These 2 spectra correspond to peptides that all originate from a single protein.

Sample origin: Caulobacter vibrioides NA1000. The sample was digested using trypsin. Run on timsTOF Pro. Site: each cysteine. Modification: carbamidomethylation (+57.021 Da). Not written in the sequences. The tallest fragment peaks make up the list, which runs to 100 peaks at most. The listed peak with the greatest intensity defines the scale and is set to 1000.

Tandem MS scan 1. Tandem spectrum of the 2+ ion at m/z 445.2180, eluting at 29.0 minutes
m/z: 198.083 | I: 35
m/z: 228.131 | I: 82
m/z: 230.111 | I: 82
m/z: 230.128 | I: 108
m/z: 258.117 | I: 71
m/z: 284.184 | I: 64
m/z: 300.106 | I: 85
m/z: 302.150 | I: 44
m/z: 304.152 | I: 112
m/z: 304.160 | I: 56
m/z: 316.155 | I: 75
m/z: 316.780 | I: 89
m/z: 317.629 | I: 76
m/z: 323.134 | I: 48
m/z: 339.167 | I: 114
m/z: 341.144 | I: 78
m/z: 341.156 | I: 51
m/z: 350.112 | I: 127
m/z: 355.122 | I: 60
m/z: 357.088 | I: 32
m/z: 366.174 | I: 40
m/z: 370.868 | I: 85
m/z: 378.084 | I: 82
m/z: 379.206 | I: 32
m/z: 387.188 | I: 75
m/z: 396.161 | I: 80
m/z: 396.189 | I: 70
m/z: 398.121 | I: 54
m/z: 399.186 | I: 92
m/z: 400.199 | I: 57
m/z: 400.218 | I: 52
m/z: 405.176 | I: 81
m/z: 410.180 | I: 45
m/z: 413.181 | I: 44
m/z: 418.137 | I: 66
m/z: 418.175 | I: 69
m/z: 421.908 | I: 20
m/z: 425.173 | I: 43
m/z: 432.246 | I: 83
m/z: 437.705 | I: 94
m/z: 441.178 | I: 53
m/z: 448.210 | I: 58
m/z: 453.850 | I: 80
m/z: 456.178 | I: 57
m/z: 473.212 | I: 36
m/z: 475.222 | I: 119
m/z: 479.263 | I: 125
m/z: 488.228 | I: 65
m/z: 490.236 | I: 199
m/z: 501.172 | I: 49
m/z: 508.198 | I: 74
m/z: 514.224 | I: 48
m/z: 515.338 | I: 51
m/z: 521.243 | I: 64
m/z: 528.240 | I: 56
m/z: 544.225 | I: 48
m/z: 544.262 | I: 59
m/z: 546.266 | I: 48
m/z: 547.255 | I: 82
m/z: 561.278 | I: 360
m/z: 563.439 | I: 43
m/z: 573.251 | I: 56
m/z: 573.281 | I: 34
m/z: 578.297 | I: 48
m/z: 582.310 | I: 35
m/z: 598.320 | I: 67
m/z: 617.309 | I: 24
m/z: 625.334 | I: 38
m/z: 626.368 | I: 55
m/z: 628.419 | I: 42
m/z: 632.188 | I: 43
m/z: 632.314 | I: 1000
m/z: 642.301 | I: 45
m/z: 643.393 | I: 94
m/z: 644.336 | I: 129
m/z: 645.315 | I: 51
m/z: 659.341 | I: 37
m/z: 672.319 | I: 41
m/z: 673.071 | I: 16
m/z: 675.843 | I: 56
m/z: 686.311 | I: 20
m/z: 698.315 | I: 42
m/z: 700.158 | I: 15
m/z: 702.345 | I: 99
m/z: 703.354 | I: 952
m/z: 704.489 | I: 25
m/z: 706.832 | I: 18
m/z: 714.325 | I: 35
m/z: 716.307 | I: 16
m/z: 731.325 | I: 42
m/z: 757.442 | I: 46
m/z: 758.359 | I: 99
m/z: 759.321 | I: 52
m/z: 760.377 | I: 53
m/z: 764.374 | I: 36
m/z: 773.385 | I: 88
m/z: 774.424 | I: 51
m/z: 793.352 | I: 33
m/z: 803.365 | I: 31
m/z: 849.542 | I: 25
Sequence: WAAAWER
ID confidence: 0.99
Close rivals: none
Matched peaks: a2+ = 230.128, y2+ = 304.160, b4+ = 400.199, y3-NH3+ = 473.212, y3+ = 490.236, y4+ = 561.278, y5+ = 632.314, y6+ = 703.354

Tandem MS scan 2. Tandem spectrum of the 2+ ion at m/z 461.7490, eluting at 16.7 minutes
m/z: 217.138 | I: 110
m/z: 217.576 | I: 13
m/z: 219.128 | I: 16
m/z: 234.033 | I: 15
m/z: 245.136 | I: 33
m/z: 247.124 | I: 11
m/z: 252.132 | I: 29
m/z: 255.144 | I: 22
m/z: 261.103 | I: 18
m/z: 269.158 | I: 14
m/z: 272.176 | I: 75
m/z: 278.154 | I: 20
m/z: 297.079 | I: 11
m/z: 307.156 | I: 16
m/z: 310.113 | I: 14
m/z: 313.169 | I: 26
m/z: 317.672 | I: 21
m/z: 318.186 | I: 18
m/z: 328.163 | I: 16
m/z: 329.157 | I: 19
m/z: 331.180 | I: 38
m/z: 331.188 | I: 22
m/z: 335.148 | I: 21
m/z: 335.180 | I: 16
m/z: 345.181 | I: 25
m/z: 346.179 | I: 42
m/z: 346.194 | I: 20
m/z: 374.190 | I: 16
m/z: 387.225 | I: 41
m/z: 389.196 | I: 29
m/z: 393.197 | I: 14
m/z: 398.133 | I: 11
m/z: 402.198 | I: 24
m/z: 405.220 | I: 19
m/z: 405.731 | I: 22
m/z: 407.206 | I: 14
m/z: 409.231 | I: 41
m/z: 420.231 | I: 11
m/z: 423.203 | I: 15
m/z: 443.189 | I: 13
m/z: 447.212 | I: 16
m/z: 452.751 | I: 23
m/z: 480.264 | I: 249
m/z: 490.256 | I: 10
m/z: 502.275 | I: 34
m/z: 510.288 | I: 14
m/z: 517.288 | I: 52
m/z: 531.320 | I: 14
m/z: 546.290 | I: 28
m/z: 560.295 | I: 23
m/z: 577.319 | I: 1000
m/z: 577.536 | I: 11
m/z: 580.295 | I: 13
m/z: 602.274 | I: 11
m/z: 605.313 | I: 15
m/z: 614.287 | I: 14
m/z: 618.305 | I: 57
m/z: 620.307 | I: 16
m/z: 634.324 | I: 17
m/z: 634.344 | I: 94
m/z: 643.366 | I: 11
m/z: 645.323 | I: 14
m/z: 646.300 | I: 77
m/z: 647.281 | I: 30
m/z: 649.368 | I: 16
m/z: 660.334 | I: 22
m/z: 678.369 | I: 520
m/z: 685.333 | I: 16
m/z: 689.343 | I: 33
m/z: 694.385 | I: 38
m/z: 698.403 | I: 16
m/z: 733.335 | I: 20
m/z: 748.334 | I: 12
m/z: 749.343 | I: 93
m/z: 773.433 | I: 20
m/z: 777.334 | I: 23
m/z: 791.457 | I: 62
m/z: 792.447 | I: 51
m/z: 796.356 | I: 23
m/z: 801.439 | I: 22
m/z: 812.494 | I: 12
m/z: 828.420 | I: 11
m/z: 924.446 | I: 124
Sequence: MLTPAHPR
ID confidence: 0.99
Close rivals: none
Matched peaks: a2+ = 217.138, b2+ = 245.136, y2-NH3+ = 255.144, y2+ = 272.176, a3+ = 318.186, b3-H2O+ = 328.163, y6-NH3++ = 331.180, b3+ = 346.179, y7-H2O++ = 387.225, int. TPAH = 407.206, y3+ = 409.231, p-H2O++ = 452.751, y4+ = 480.264, y5-NH3+ = 560.295, y5+ = 577.319, y6+ = 678.369, y7-H2O+ = 773.433, y7+ = 791.457

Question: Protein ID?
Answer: DNA polymerase III, delta' subunit (CCNA_01899, A0A0H3C919).

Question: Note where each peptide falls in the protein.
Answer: MLTPAHPR (2-9), WAAAWER (296-302).

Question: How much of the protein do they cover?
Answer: The protein has 336 residues and they cover 15 of them (4%).